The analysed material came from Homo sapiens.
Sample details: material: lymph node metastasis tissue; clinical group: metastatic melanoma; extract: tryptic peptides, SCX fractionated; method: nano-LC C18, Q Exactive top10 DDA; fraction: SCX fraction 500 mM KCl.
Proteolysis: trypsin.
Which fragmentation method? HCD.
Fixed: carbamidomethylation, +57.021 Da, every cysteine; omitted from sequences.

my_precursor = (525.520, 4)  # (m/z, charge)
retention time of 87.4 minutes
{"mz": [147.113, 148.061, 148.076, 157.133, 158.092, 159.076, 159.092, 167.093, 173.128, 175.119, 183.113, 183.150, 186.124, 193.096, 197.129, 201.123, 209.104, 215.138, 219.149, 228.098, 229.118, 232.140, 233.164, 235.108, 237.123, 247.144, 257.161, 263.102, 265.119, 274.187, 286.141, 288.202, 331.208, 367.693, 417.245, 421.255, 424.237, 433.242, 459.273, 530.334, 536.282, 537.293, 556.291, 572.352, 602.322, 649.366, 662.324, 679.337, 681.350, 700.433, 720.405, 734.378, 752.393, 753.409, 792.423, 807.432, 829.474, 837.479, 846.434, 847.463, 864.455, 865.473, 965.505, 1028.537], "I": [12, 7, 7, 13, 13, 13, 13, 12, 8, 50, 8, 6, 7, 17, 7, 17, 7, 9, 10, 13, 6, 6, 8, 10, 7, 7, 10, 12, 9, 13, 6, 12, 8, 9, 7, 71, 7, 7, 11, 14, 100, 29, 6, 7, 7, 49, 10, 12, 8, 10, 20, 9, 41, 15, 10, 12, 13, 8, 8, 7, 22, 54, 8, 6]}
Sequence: [+42.0106]-M[+15.9949]KPLDGSALYTGSALDFVR
Probability correct: 99%
Also possible: n/a
Formula: C93H147N23O30S
Explained intensity: 39%
From protein: Collagen alpha-3(VI) chain (COL6A3, P12111)
Residues: 515-533
Observed mass: 2098.051 Da
Order taken from the database: M1-Y10
Annotation: 158.092 is y1-NH3, 175.119 is y1, 257.161 is y2-NH3, 274.187 is y2, 286.141 is internal LDG, 421.255 is y3, 536.282 is y4, 649.366 is y5, 720.405 is y6, 807.432 is y7, 864.455 is y8, 965.505 is y9